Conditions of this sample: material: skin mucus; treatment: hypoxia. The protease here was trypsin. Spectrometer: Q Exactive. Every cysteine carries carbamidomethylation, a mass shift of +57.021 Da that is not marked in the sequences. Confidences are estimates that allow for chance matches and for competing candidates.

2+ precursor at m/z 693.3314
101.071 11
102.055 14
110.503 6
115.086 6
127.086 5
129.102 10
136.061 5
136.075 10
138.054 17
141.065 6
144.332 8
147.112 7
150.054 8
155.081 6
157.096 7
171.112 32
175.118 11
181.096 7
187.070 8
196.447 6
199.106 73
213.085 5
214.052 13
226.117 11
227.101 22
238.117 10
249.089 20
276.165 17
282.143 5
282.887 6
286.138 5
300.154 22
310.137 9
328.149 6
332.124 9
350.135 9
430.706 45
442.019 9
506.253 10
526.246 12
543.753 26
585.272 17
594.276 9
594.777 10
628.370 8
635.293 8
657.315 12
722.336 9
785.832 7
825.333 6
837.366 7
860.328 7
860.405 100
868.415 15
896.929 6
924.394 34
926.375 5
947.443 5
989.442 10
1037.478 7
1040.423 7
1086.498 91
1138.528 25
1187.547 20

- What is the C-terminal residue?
  R, that is, arginine.

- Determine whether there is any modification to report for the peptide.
  The answer is no.

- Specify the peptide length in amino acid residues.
  The peptide is 12 residues long.

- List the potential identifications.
  TPTPEPQETETR (confident)

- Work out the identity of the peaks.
  m/z 101.071: imm Q
m/z 102.055: imm E
m/z 171.112: a2
m/z 175.118: y1
m/z 181.096: b2-H2O
m/z 199.106: b2
m/z 226.117: PQ internal
m/z 227.101: PE internal
m/z 276.165: y2
m/z 282.143: b3-H2O
m/z 300.154: b3
m/z 310.137: TPE-H2O internal
m/z 328.149: TPE internal
m/z 430.706: y7(2+)
m/z 506.253: y4
m/z 526.246: b5
m/z 543.753: y9(2+)
m/z 585.272: y10-H2O(2+)
m/z 594.276: y10(2+)
m/z 594.777: y10(2+) M+1
m/z 635.293: y5
m/z 860.405: y7
m/z 989.442: y8
m/z 1086.498: y9
m/z 1187.547: y10